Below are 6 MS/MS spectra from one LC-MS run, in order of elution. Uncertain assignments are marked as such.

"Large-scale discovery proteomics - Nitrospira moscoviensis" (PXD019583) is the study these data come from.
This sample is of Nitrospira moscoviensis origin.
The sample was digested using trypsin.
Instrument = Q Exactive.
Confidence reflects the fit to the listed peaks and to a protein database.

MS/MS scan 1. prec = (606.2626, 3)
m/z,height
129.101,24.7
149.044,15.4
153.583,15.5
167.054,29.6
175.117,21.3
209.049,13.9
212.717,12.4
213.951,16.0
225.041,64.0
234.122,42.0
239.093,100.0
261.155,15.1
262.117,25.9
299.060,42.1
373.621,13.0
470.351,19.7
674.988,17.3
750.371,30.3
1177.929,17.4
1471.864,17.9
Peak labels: none
Hits: unknown
Neutral mass: 1815.766 Da

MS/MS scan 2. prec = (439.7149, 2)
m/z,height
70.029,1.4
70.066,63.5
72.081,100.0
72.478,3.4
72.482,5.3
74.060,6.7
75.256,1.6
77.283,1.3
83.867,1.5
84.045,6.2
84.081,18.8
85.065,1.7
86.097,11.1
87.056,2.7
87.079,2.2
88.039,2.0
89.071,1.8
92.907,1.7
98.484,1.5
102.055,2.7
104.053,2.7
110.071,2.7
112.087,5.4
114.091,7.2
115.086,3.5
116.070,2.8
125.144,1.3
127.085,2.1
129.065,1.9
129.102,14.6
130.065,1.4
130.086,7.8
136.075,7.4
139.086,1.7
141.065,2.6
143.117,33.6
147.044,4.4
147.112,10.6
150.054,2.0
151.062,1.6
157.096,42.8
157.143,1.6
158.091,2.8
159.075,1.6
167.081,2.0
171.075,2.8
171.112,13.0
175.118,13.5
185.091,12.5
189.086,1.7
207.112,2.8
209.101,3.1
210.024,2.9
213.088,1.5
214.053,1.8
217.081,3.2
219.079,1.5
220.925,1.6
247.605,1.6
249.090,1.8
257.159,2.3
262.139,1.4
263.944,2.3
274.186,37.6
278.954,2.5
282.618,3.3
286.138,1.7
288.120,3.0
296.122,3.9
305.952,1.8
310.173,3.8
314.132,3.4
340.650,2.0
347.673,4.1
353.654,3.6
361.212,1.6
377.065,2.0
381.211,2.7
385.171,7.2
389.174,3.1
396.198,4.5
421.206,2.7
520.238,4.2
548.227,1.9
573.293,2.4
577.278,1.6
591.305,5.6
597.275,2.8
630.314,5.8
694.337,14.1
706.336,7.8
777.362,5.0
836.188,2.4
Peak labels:
| m/z | ion |
|---|---|
| 70.066 | immonium P |
| 157.096 | a2 |
| 84.081 | immonium K-NH3 |
| 129.102 | y1-H2O |
| 694.337 | y6 |
| 185.091 | b2 |
| 147.112 | y1 |
| 130.086 | y1-NH3 |
| 136.075 | immonium Y |
| 385.171 | internal PSEA |
| 84.045 | immonium E-H2O |
| 396.198 | y7^2 |
| 347.673 | y6^2 |
| 296.122 | internal PSE-H2O |
| 310.173 | y2 |
| 314.132 | internal PSE |
| 288.120 | internal SEA |
| 102.055 | immonium E |
| 381.211 | y3 |
| 167.081 | b2-H2O |
Hits:
1) SPPSEAYK: more likely than not
Neutral mass: 877.415 Da

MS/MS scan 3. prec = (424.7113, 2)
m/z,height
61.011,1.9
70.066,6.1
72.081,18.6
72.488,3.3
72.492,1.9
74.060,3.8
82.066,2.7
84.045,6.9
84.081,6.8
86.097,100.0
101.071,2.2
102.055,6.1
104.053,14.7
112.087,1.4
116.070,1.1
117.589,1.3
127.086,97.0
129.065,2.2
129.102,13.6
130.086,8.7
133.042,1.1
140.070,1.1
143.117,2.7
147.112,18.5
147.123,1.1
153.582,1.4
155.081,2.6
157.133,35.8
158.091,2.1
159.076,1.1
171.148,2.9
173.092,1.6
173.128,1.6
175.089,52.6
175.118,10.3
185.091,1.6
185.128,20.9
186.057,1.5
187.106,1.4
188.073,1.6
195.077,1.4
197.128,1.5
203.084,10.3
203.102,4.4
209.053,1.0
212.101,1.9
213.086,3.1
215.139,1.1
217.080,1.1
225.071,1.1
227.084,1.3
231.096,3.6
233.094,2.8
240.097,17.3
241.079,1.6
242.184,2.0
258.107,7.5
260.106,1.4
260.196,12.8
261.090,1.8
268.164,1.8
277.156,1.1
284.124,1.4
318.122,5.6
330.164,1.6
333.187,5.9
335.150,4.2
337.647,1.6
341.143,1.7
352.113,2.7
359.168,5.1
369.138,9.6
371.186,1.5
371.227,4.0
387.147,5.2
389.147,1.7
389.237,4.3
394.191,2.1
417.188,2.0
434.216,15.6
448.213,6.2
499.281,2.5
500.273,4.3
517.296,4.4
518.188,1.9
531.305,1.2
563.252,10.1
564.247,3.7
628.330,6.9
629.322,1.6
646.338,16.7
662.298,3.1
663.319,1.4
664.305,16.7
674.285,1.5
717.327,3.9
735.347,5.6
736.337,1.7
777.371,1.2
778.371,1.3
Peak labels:
| m/z | ion |
|---|---|
| 86.097 | immonium L/I |
| 175.089 | a2 |
| 147.112 | y1 |
| 646.338 | y5 |
| 104.053 | immonium M |
| 129.102 | y1-H2O |
| 260.196 | y2 |
| 203.084 | b2 |
| 369.138 | internal EQE-H2O |
| 130.086 | y1-NH3 |
| 628.330 | y5-H2O |
| 84.045 | immonium E-H2O |
| 84.081 | immonium K-NH3 |
| 102.055 | immonium E |
| 387.147 | internal EQE |
| 517.296 | y4 |
| 500.273 | y4-NH3 |
| 389.237 | y3 |
| 371.227 | y3-H2O |
| 499.281 | y4-H2O |
| 101.071 | immonium Q |
| 242.184 | y2-H2O |
| 518.188 | internal MEQE |
| 389.147 | internal MEQ |
| 777.371 | y6 |
Hits:
1) AMEQELK: almost certain
Mass error: -3.4 ppm; Share of listed intensity explained: 44%; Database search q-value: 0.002; Neutral mass: 847.408 Da

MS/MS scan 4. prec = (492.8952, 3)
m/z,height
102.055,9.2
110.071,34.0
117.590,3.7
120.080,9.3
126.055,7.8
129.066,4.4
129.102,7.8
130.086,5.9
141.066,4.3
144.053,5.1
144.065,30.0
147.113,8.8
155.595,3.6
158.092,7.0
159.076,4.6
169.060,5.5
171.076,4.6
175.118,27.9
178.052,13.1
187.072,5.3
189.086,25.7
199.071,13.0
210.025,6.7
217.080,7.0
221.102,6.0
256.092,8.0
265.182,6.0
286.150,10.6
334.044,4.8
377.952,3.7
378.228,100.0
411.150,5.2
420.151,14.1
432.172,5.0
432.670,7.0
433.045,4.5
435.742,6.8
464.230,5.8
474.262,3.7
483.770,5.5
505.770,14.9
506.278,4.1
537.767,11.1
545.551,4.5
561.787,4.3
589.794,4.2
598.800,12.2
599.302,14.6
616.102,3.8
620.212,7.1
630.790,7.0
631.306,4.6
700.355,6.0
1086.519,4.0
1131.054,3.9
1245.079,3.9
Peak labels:
| m/z | ion |
|---|---|
| 378.228 | y6^2 |
| 175.118 | y1 |
| 189.086 | a2 |
| 505.770 | y9-CH4SO^2 |
| 199.071 | b2-H2O |
| 537.767 | y9^2 |
| 102.055 | immonium E |
| 256.092 | b3-H2O |
| 217.080 | b2 |
| 158.092 | y1-NH3 |
| 435.742 | y7^2 |
| 265.182 | y4^2 |
Hits:
1) DTGEGM(ox)DPEVVRR: highly likely
Mass error: -2.5 ppm; Share of listed intensity explained: 42%; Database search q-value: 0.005; Neutral mass: 1475.664 Da

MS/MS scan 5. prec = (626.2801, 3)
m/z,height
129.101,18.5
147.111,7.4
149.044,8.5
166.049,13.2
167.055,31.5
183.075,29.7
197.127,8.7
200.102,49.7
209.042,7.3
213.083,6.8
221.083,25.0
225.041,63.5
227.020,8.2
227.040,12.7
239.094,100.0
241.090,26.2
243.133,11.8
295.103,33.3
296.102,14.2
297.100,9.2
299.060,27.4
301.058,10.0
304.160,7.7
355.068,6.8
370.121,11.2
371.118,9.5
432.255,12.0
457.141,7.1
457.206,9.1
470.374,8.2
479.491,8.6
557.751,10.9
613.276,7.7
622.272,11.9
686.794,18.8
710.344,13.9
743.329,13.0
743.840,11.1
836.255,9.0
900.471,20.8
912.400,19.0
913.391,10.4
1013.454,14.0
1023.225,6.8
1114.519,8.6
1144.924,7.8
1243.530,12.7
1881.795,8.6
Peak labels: none
Hits: not identified
Neutral mass: 1875.818 Da

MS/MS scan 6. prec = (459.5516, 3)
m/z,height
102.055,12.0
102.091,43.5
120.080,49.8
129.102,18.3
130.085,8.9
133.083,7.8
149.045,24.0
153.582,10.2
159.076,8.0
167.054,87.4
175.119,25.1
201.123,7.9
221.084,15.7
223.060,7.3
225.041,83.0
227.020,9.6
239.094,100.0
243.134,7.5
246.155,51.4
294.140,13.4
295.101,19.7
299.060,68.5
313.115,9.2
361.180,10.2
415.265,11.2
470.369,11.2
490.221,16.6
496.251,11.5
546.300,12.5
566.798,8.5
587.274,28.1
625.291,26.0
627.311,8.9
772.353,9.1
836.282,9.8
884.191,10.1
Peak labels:
| m/z | ion |
|---|---|
| 246.155 | y2 |
| 120.080 | immonium F |
| 587.274 | y5 |
| 625.291 | b5-H2O |
| 175.119 | y1 |
| 490.221 | y4 |
| 294.140 | y5^2 |
| 546.300 | internal LREF |
| 102.055 | a1 |
| 496.251 | b4-H2O |
| 361.180 | y3 |
| 772.353 | b6-H2O |
| 566.798 | y9^2 |
Hits:
1) EDLREFPEDAR: almost certain
Mass error: -2.8 ppm; Share of listed intensity explained: 32%; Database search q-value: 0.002; Neutral mass: 1375.633 Da